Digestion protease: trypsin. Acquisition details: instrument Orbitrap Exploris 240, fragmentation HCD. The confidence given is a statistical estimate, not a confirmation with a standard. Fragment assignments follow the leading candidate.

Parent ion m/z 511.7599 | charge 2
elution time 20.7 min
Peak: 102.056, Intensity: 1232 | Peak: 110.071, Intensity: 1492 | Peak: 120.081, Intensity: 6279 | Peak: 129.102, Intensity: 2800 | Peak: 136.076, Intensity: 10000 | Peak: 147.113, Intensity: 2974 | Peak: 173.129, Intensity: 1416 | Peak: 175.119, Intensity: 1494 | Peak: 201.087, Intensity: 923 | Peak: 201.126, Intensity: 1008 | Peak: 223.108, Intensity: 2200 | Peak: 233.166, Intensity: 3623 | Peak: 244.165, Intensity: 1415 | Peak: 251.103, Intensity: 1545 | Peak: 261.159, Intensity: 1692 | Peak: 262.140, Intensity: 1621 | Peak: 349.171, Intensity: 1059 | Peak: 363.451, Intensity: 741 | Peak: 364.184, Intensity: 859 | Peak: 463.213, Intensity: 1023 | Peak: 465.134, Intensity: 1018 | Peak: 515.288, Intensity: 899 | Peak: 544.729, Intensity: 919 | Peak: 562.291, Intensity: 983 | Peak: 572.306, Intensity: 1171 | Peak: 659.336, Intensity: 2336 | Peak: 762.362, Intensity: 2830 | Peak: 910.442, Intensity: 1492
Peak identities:
147.113 → y1
262.140 → y2
349.171 → y3
463.213 → y4
562.291 → y5
762.362 → y7
261.159 → b2
129.102 → y1-H2O
223.108 → y4-H2O²⁺
233.166 → a2
201.087 → internal AE
102.056 → immonium E
120.081 → immonium F
What it could be:
1. IFAEVNSDK, confident
Modifications: none; Molecular formula: C45H71N11O16; Mass error: -2.7 ppm; Share of listed intensity explained: 51%; Bonds covered: 6 of 8; Observed mass: 1021.505 Da